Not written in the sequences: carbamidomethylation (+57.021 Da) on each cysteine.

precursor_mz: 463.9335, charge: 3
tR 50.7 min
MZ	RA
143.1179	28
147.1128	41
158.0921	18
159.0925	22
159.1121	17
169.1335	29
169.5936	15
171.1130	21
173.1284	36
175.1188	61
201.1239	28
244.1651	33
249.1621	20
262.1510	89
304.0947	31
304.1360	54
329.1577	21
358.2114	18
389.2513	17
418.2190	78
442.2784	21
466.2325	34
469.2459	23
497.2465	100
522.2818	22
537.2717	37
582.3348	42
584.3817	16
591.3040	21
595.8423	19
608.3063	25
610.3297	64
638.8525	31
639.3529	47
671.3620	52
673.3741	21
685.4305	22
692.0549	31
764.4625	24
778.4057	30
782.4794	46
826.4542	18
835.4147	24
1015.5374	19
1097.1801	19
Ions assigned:
mz,ion
175.1188,y1 +R
262.1510,y2 +S
591.3040,y5 +SIE
418.2190,y7 2+ +PF
638.8525,y11 2+
201.1239,b2 +IS
158.0921,y1-NH3
173.1284,a2
442.2784,internal SVVR
639.3529,y11 2+ 13C
First choice: ISVVRPFSIESR [firm]
Elemental formula: C62H104N18O18 | Precursor error: +0.8 ppm | Cleavages seen: 6 of 11 | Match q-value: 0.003 | Measured neutral mass: 1388.779 Da | Order not fixed by the main ion series: V3-R5, P6-F7, S8-E10
Likely interfering peptide: GRDPALPTLLNPK (3+), giving y1 147.1128, y2 244.1651, b3 329.1577, b5 497.2465, b6 610.3297, y7 782.4794

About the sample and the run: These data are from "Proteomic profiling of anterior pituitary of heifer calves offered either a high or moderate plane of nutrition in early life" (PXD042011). The sample analysed here came from Bos taurus. The sample: material: anterior pituitary; time: 21 weeks of age. Enzyme: trypsin. Spectra were recorded on Q Exactive HF using HCD fragmentation.